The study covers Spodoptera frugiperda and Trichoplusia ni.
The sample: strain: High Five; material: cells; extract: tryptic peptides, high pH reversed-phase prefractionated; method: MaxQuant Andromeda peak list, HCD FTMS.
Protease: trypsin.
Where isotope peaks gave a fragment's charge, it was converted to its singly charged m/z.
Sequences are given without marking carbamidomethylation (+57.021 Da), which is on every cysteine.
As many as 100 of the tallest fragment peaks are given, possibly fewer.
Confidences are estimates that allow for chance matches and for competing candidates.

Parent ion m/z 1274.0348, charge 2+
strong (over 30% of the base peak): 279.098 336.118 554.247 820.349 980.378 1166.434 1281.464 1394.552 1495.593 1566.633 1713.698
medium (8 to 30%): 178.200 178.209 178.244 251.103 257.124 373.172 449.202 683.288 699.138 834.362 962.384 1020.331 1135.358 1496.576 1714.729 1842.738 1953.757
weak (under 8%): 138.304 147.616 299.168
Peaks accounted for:
336.118 → b3
1166.434 → y9
1394.552 → y11
1495.593 → y12
1566.633 → y13
279.098 → b2
1281.464 → y10
554.247 → y4
1713.698 → y14
980.378 → y7
820.349 → y6
449.202 → b4
251.103 → a2
257.124 → internal QQ
1842.738 → y15
683.288 → y5
1953.757 → y16-NH3
373.172 → y3-H2O
834.362 → b7
Putative IDs:
1) DYGLQQEFATLDGECHEYEDK (99%)
Modifications: only the fixed ones
Molecular formula: C109H155N27O42S
Monoisotopic mass: 2546.0544 Da
Mass error: +0.3 ppm
Share of listed intensity explained: 81%
Cleavages seen: 14 of 20
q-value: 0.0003
Source protein: Glucosidase 2 subunit beta (LOC113496754, A0A7E5VUD8)
Protein positions: 399-419
Observed mass: 2546.055 Da
Residues the ladder does not order: D1-Y2, G13-E14, Y18-K21